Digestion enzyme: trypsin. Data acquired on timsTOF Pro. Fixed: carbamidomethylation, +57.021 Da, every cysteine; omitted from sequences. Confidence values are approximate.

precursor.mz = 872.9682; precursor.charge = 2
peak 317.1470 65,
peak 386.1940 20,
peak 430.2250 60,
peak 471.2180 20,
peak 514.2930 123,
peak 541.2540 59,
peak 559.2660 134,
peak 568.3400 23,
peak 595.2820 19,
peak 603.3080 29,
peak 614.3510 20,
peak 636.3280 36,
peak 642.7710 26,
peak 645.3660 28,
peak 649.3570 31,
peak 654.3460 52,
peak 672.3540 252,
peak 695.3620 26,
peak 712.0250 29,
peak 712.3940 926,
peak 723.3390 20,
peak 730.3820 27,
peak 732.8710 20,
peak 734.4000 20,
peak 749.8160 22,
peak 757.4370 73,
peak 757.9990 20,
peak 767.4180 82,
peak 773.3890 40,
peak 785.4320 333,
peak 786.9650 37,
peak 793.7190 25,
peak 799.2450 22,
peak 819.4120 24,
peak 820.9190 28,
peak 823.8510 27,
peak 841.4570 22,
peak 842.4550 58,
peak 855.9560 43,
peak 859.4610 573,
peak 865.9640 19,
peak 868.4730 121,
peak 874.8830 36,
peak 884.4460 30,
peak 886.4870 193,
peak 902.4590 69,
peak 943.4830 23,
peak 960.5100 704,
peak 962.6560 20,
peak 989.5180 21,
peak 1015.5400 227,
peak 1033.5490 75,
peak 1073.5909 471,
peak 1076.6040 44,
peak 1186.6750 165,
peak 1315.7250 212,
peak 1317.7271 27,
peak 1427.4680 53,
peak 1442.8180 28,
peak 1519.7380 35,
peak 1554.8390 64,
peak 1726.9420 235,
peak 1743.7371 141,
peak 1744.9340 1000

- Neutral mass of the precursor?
  Taking the proton mass 1.00728 off the m/z and then multiplying by 2 gives 1743.922 Da.

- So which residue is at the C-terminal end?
  Residue: lysine (K).

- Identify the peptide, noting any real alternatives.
  ATSGIELLTFPTPNGVK
Match probability: 99%

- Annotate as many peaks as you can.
  317.1470	b4
430.2250	b5
514.2930	y5
541.2540	b6-H2O
559.2660	b6
649.3570	y12-H2O 2+
654.3460	b7-H2O
672.3540	b7
695.3620	y7-NH3
712.3940	y7
734.4000	y14-H2O 2+
757.4370	a8
767.4180	b8-H2O
785.4320	b8
841.4570	y8-H2O
859.4610	y8
868.4730	b9-H2O
886.4870	b9
943.4830	y9-NH3
960.5100	y9
1015.5400	b10-H2O
1033.5490	b10
1073.5909	y10
1186.6750	y11
1315.7250	y12
1554.8390	y15-H2O
1744.9340	precursor

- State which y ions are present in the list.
  y5, y7, y8, y9, y10, y11 and y12.